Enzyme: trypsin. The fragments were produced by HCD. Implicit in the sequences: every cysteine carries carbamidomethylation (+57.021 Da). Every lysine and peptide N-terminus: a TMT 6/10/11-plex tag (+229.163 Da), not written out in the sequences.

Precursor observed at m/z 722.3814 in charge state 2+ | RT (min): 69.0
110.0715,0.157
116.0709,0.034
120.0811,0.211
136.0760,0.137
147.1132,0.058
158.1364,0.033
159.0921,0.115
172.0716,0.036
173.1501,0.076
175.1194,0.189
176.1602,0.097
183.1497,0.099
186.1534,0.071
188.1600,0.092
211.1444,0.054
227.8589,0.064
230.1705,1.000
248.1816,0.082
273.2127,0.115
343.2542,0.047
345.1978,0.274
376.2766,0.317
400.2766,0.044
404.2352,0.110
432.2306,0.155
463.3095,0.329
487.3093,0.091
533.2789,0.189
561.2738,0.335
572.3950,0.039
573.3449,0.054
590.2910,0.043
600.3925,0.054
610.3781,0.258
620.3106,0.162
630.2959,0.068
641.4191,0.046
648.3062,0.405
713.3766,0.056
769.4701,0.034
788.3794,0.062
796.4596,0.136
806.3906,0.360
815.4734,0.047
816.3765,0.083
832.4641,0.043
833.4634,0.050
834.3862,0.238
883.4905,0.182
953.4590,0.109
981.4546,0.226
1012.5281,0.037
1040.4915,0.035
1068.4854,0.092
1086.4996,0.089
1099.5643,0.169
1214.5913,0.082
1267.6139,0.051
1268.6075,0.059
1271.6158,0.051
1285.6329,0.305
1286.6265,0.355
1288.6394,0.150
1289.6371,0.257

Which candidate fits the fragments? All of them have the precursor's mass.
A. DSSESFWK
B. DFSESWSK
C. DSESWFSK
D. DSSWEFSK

Answer: C

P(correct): 99%
Peaks accounted for: 120.0811 imm F, 159.0921 imm W, 230.1705 tag ion, 345.1978 b1, 376.2766 y1, 404.2352 a2, 432.2306 b2, 463.3095 y2, 533.2789 a3, 561.2738 b3, 610.3781 y3, 620.3106 a4, 630.2959 b4-H2O, 648.3062 b4, 713.3766 parent-H2O^2+, 796.4596 y4, 806.3906 a5, 816.3765 b5-H2O, 834.3862 b5, 883.4905 y5, 953.4590 a6, 981.4546 b6, 1012.5281 y6, 1040.4915 a7, 1068.4854 b7, 1099.5643 y7